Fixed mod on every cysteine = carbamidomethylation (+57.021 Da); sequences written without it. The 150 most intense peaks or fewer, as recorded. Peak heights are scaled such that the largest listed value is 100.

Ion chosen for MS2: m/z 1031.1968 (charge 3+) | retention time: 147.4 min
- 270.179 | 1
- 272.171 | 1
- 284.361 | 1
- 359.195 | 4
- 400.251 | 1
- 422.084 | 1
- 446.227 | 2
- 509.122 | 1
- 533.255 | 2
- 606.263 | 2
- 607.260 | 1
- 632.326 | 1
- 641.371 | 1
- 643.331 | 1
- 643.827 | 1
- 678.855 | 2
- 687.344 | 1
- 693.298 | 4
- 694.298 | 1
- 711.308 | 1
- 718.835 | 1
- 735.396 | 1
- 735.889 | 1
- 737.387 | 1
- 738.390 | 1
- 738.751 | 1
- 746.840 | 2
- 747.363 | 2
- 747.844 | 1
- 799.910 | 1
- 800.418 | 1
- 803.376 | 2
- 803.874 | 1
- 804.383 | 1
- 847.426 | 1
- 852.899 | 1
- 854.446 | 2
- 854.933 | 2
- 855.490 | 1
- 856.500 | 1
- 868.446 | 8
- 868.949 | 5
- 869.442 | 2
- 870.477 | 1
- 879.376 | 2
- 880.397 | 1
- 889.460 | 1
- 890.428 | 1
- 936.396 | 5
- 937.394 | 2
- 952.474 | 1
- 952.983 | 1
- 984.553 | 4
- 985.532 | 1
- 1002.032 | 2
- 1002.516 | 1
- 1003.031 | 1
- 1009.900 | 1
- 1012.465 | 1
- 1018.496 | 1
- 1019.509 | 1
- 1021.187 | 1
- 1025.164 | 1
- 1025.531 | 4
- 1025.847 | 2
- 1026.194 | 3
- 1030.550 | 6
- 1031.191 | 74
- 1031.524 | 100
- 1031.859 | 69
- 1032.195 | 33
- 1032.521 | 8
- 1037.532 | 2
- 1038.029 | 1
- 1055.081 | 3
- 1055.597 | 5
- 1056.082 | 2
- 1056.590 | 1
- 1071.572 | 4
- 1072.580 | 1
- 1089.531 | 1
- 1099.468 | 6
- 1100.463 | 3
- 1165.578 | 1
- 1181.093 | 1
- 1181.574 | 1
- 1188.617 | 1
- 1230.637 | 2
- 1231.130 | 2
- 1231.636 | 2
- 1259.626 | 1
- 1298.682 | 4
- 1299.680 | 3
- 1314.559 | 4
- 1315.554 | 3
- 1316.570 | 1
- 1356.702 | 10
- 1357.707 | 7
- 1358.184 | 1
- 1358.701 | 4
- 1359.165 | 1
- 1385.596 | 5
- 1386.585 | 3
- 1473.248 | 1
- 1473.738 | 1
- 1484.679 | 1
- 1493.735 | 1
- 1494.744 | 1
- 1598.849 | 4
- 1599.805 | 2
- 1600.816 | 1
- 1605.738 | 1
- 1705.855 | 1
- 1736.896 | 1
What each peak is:
| m/z | ion |
|---|---|
| 359.195 | y3 |
| 446.227 | y4 |
| 533.255 | y5 |
| 632.326 | y6 |
| 889.460 | y9 |
| 1018.496 | y10 |
| 1089.531 | y11 |
| 1188.617 | y12 |
| 1259.626 | y13 |
| 1356.702 | y14 |
| 678.855 | y14^2 |
| 1493.735 | y15 |
| 847.426 | y17^2 |
| 1358.184 | y27^2 |
| 643.331 | b12^2 |
| 735.396 | b14^2 |
| 1598.849 | b15 |
| 799.910 | b15^2 |
| 868.446 | b16^2 |
| 952.474 | b18^2 |
| 1002.032 | b19^2 |
| 1037.532 | b20^2 |
| 1181.093 | b23^2 |
| 1230.637 | b24^2 |
| 1473.248 | b29^2 |
| 803.376 | y16-NH3^2 |
| 854.446 | b8-H2O |
| 1025.531 | prec-NH3^3 |
| 1031.191 | prec^3 |
| 270.179 | internal-AVV |
| 643.827 | b12^2 13C |
| 800.418 | b15^2 13C |
| 803.874 | y16-NH3^2 13C |
| 804.383 | y16-NH3^2 13C2 |
| 868.949 | b16^2 13C |
| 952.983 | b18^2 13C |
| 1019.509 | y10 13C |
| 1031.524 | prec^3 13C |
| 1031.859 | prec^3 13C2 |
| 1032.195 | prec^3 13C3 |
| 1038.029 | b20^2 13C |
| 1231.130 | b24^2 13C |
| 1231.636 | b24^2 13C2 |
| 1357.707 | y14 13C |
| 1358.701 | y14 13C2 |
| 1473.738 | b29^2 13C |
| 1494.744 | y15 13C |
Peptide: GYRIGPVEVENALAEHPAVAESAVVSSPDK - 99%
Modified residues: none; Formula: C135H215N37O46; Backbone bonds with an ion: 17 of 29; Organism: Mus musculus; Cleavage: one end was not made by the enzyme

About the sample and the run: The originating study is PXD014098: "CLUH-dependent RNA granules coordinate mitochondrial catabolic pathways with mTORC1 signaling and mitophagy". The sample originates from Mus musculus. The sample: material: primary hepatocytes; genotype: liver-specific Cluh knockout. The protein sample was treated with trypsin for digestion. Precursors were fragmented using HCD; instrument: Q Exactive.